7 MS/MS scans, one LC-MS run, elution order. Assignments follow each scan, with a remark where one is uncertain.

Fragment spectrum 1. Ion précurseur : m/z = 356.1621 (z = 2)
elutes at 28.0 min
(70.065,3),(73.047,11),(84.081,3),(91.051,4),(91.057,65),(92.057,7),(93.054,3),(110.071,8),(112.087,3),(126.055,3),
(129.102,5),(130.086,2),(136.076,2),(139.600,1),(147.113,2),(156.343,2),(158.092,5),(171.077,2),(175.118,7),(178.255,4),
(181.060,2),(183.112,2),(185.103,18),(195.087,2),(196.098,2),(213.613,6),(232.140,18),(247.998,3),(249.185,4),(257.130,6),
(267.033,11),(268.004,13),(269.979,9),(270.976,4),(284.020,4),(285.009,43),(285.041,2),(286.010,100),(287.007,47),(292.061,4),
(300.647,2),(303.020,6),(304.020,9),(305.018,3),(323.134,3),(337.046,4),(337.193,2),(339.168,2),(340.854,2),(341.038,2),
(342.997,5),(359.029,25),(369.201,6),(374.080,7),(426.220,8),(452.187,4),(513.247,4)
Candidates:
- (-17.03)-QSSGHGR (90%)
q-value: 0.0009
Peak annotations:
(70.065,3) <?>,(73.047,11) <?>,(84.081,3) <?>,(91.051,4) <?>,(91.057,65) <?>,(92.057,7) <?>,(93.054,3) <?>,(110.071,8) <imm(H)>,(112.087,3) <imm(R-NH3)>,(126.055,3) <?>,
(129.102,5) <?>,(130.086,2) <?>,(136.076,2) <?>,(139.600,1) <?>,(147.113,2) <?>,(156.343,2) <?>,(158.092,5) <y1-NH3>,(171.077,2) <a2>,(175.118,7) <y1>,(178.255,4) <?>,
(181.060,2) <b2-H2O>,(183.112,2) <?>,(185.103,18) <?>,(195.087,2) <?>,(196.098,2) <?>,(213.613,6) <y4++>,(232.140,18) <y2>,(247.998,3) <?>,(249.185,4) <?>,(257.130,6) <y5++>,
(267.033,11) <?>,(268.004,13) <?>,(269.979,9) <?>,(270.976,4) <?>,(284.020,4) <?>,(285.009,43) <?>,(285.041,2) <?>,(286.010,100) <?>,(287.007,47) <?>,(292.061,4) <?>,
(300.647,2) <y6++>,(303.020,6) <?>,(304.020,9) <?>,(305.018,3) <?>,(323.134,3) <?>,(337.046,4) <?>,(337.193,2) <?>,(339.168,2) <?>,(340.854,2) <?>,(341.038,2) <?>,
(342.997,5) <?>,(359.029,25) <?>,(369.201,6) <y3>,(374.080,7) <?>,(426.220,8) <y4>,(452.187,4) <?>,(513.247,4) <y5>

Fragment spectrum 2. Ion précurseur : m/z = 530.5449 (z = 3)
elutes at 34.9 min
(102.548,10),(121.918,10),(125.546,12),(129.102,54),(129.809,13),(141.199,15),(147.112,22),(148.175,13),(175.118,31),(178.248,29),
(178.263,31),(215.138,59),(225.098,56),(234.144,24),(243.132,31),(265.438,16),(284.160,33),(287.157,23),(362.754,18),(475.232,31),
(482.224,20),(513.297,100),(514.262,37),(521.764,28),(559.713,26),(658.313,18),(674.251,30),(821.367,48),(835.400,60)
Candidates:
- LENDDDDDHDTASK (90%)
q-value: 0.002
Peak annotations:
(102.548,10) <?>,(121.918,10) <?>,(125.546,12) <?>,(129.102,54) <y1-H2O>,(129.809,13) <?>,(141.199,15) <?>,(147.112,22) <y1>,(148.175,13) <?>,(175.118,31) <?>,(178.248,29) <?>,
(178.263,31) <?>,(215.138,59) <a2>,(225.098,56) <?>,(234.144,24) <y2>,(243.132,31) <b2>,(265.438,16) <?>,(284.160,33) <?>,(287.157,23) <?>,(362.754,18) <?>,(475.232,31) <?>,
(482.224,20) <?>,(513.297,100) <?>,(514.262,37) <?>,(521.764,28) <?>,(559.713,26) <y10++>,(658.313,18) <y6>,(674.251,30) <y12++>,(821.367,48) <?>,(835.400,60) <?>

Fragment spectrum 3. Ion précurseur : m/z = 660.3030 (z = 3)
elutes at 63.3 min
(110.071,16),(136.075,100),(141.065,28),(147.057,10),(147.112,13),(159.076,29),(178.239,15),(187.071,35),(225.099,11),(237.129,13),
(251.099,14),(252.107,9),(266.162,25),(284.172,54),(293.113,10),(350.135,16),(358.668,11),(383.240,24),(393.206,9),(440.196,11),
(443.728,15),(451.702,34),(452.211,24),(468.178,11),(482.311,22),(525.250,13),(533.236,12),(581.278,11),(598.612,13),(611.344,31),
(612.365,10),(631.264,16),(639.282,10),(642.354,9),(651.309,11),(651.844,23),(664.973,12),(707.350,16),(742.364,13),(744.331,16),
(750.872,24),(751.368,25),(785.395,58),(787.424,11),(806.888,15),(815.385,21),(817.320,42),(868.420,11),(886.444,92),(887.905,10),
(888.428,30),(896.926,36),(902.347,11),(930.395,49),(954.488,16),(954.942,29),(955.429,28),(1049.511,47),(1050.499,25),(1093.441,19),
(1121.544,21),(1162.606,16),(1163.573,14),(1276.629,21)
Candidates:
- ADYESHNLYTC[+71.0371]EVVHK (90%)
Peak annotations:
(110.071,16) <imm(H)>,(136.075,100) <imm(Y)>,(141.065,28) <?>,(147.057,10) <?>,(147.112,13) <y1>,(159.076,29) <a2>,(178.239,15) <?>,(187.071,35) <b2>,(225.099,11) <int(SH)>,(237.129,13) <?>,
(251.099,14) <?>,(252.107,9) <int(HN)>,(266.162,25) <y2-H2O>,(284.172,54) <y2>,(293.113,10) <int(YE)>,(350.135,16) <b3>,(358.668,11) <?>,(383.240,24) <y3>,(393.206,9) <y6++>,(440.196,11) <?>,
(443.728,15) <y7++>,(451.702,34) <?>,(452.211,24) <?>,(468.178,11) <?>,(482.311,22) <y4>,(525.250,13) <y8++>,(533.236,12) <?>,(581.278,11) <?>,(598.612,13) <?>,(611.344,31) <y5>,
(612.365,10) <?>,(631.264,16) <?>,(639.282,10) <?>,(642.354,9) <?>,(651.309,11) <?>,(651.844,23) <?>,(664.973,12) <?>,(707.350,16) <y11++>,(742.364,13) <y12-NH3++>,(744.331,16) <?>,
(750.872,24) <y12++>,(751.368,25) <y12++ isotope>,(785.395,58) <y6>,(787.424,11) <?>,(806.888,15) <y13-NH3++>,(815.385,21) <y13++>,(817.320,42) <b7>,(868.420,11) <y7-H2O>,(886.444,92) <y7>,(887.905,10) <y14-H2O++>,
(888.428,30) <?>,(896.926,36) <y14++>,(902.347,11) <?>,(930.395,49) <b8>,(954.488,16) <?>,(954.942,29) <?>,(955.429,28) <?>,(1049.511,47) <y8>,(1050.499,25) <?>,(1093.441,19) <b9>,
(1121.544,21) <?>,(1162.606,16) <y9>,(1163.573,14) <?>,(1276.629,21) <y10>

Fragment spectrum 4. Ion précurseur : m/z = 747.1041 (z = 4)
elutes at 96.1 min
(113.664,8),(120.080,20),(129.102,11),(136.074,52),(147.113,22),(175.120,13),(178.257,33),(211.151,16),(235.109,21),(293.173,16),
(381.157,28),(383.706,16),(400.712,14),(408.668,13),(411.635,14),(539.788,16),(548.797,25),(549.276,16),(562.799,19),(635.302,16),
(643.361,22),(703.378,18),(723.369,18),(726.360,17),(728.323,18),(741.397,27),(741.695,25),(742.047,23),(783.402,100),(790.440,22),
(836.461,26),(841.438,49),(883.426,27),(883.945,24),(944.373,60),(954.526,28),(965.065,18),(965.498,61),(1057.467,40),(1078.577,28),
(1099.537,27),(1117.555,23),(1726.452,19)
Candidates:
- GHGEPSYSEIYAEPENFLEIEVHNPK (90%)
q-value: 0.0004
Peak annotations:
(113.664,8) <?>,(120.080,20) <imm(F)>,(129.102,11) <y1-H2O>,(136.074,52) <imm(Y)>,(147.113,22) <y1>,(175.120,13) <?>,(178.257,33) <?>,(211.151,16) <?>,(235.109,21) <int(YA)>,(293.173,16) <?>,
(381.157,28) <b4>,(383.706,16) <?>,(400.712,14) <?>,(408.668,13) <?>,(411.635,14) <?>,(539.788,16) <y9++>,(548.797,25) <?>,(549.276,16) <?>,(562.799,19) <?>,(635.302,16) <?>,
(643.361,22) <?>,(703.378,18) <?>,(723.369,18) <y6>,(726.360,17) <y12-NH3++>,(728.323,18) <?>,(741.397,27) <?>,(741.695,25) <?>,(742.047,23) <?>,(783.402,100) <y13++>,(790.440,22) <?>,
(836.461,26) <y7>,(841.438,49) <?>,(883.426,27) <y15++>,(883.945,24) <?>,(944.373,60) <b9>,(954.526,28) <?>,(965.065,18) <?>,(965.498,61) <y8>,(1057.467,40) <b10>,(1078.577,28) <y9>,
(1099.537,27) <?>,(1117.555,23) <?>,(1726.452,19) <?>

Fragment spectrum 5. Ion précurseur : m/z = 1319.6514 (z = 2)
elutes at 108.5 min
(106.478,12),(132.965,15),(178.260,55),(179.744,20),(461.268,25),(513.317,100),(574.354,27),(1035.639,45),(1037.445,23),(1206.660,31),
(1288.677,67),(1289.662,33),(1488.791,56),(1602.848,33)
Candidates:
- DIGM(+15.99)NFDDIISISGDENVILSNIK (60%)
Peak annotations:
(106.478,12) <?>,(132.965,15) <?>,(178.260,55) <?>,(179.744,20) <?>,(461.268,25) <y4>,(513.317,100) <?>,(574.354,27) <y5>,(1035.639,45) <?>,(1037.445,23) <b9>,(1206.660,31) <?>,
(1288.677,67) <y12>,(1289.662,33) <?>,(1488.791,56) <y14>,(1602.848,33) <?>

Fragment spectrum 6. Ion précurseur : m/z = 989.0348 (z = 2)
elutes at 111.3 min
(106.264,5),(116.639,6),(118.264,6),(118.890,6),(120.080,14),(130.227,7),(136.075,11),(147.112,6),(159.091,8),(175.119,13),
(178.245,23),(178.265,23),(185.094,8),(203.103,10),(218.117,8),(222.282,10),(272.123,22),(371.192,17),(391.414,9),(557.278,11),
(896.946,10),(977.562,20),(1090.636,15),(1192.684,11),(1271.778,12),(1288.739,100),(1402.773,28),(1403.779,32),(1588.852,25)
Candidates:
- TTSVWNPTLWYNLLLR (90%)
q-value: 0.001
Peak annotations:
(106.264,5) <?>,(116.639,6) <?>,(118.264,6) <?>,(118.890,6) <?>,(120.080,14) <?>,(130.227,7) <?>,(136.075,11) <imm(Y)>,(147.112,6) <?>,(159.091,8) <imm(W)>,(175.119,13) <y1>,
(178.245,23) <?>,(178.265,23) <?>,(185.094,8) <b2-H2O>,(203.103,10) <b2>,(218.117,8) <?>,(222.282,10) <?>,(272.123,22) <b3-H2O>,(371.192,17) <b4-H2O>,(391.414,9) <?>,(557.278,11) <b5-H2O>,
(896.946,10) <?>,(977.562,20) <y7>,(1090.636,15) <y8>,(1192.684,11) <?>,(1271.778,12) <?>,(1288.739,100) <y10>,(1402.773,28) <y11>,(1403.779,32) <y11 isotope>,(1588.852,25) <y12>

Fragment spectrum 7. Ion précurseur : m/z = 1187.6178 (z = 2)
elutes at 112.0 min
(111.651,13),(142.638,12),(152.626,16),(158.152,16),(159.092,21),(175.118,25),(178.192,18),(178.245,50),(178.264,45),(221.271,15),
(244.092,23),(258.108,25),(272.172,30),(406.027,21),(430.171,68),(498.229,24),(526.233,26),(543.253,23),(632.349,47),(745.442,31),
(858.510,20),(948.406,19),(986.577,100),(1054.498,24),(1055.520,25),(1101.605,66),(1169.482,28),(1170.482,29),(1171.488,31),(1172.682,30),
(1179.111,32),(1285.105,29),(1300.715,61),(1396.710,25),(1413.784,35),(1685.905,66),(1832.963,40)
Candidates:
- QDWIFSGQLQANGALIASLWR (90%)
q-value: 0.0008
Peak annotations:
(111.651,13) <?>,(142.638,12) <?>,(152.626,16) <?>,(158.152,16) <?>,(159.092,21) <imm(W)>,(175.118,25) <y1>,(178.192,18) <?>,(178.245,50) <?>,(178.264,45) <?>,(221.271,15) <?>,
(244.092,23) <b2>,(258.108,25) <?>,(272.172,30) <?>,(406.027,21) <?>,(430.171,68) <b3>,(498.229,24) <?>,(526.233,26) <b4-NH3>,(543.253,23) <b4>,(632.349,47) <y5>,(745.442,31) <y6>,
(858.510,20) <y7>,(948.406,19) <?>,(986.577,100) <y9>,(1054.498,24) <?>,(1055.520,25) <?>,(1101.605,66) <?>,(1169.482,28) <?>,(1170.482,29) <?>,(1171.488,31) <?>,(1172.682,30) <?>,
(1179.111,32) <precursor-NH3++>,(1285.105,29) <?>,(1300.715,61) <?>,(1396.710,25) <?>,(1413.784,35) <?>,(1685.905,66) <?>,(1832.963,40) <?>

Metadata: Sample details: organism: Saccharomyces cerevisiae. Cleavage enzyme: trypsin. How were the ions fragmented? By HCD.